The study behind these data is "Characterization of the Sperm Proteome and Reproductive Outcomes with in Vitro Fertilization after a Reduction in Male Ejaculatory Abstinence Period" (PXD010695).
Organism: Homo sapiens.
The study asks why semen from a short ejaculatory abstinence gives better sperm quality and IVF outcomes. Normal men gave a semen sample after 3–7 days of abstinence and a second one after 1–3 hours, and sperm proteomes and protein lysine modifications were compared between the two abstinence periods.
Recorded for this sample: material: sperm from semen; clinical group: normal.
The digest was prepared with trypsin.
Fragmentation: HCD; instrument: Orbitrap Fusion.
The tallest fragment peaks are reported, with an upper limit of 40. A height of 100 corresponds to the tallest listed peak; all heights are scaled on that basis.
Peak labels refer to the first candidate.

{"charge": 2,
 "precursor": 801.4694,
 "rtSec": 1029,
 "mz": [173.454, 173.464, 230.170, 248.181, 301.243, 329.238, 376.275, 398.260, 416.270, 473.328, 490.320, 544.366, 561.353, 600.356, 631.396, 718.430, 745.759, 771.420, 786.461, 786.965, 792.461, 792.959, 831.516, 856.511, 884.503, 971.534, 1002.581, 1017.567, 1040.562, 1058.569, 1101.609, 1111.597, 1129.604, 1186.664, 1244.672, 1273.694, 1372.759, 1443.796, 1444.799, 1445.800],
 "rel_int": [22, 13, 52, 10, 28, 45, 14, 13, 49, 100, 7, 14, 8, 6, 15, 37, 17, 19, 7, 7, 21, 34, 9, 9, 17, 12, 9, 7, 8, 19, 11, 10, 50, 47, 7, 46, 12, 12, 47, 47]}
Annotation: 376.275 [y1 +K[TMT6plex]]; 473.328 [y2 +P]; 544.366 [y3 +A]; 631.396 [y4 +S]; 718.430 [y5 +S]; 831.516 [y6 +I]; 1002.581 [y8 +GN]; 1186.664 [y10 +PS]; 1273.694 [y11 +S]; 329.238 [b1 +[TMT6plex]-V]; 416.270 [b2 +S]; 600.356 [b4 +PS]; 771.420 [b6 +GN]; 884.503 [b7 +I]; 971.534 [b8 +S]; 1058.569 [b9 +S]; 1129.604 [b10 +A]; 398.260 [b2-H2O]; 1040.562 [b9-H2O]; 1111.597 [b10-H2O]; 301.243 [a1]; 856.511 [a7]; 1101.609 [a10]; 792.461 [p-H2O 2+]; 792.959 [p-NH3 2+]; 230.170 [tag ion]
Candidate sequences:
1) [TMT6plex]-VSPSGNISSAPK[TMT6plex] (firm, 99%)
Elemental formula: C64[13C]8H122N16[15N]2O22; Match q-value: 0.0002; Order not fixed by the main ion series: P3-S4, G5-N6